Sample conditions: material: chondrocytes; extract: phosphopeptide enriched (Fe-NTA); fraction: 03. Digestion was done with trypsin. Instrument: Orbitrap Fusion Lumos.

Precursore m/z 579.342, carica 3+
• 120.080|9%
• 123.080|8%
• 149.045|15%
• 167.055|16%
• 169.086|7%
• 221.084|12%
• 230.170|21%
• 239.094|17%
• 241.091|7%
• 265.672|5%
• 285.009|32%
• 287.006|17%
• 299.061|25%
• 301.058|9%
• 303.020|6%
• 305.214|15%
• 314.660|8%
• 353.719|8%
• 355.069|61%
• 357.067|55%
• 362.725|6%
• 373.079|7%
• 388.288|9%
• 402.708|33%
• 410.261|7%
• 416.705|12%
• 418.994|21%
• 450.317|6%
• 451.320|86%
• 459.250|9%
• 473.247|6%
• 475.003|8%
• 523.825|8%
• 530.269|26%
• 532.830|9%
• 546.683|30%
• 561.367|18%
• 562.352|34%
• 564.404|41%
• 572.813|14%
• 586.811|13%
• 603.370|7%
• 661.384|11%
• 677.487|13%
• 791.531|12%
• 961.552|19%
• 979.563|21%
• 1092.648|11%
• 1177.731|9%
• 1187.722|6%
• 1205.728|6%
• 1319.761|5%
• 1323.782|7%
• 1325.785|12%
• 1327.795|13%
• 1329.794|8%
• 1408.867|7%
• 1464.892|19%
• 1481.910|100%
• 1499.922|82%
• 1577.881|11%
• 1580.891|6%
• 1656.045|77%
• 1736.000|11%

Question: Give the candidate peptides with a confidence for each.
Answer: [TMTpro]-RS[Phospho]GFLNLIK[TMTpro]
Reliability: 99%
Other candidates: none

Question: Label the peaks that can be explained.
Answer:
- Imm-F, 120.080
- b2-H3PO4 2+, 265.672
- tag ion, 305.214
- b2 2+, 314.660
- b4 2+, 416.705
- y1, 451.320
- b5 2+, 473.247
- b6 2+, 530.269
- parent-H3PO4 3+, 546.683
- y2, 564.404
- b7 2+, 586.811
- y3, 677.487
- y4, 791.531
- b6-H3PO4, 961.552
- y8-H3PO4, 1177.731
- b8-H3PO4, 1187.722
- parent, 1736.000

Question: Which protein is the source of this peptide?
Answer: F-actin-uncapping protein LRRC16A (Carmil1, Q6EDY6), residues 1069 to 1077.

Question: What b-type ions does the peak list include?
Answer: b2, b4, b5, b6 and b7.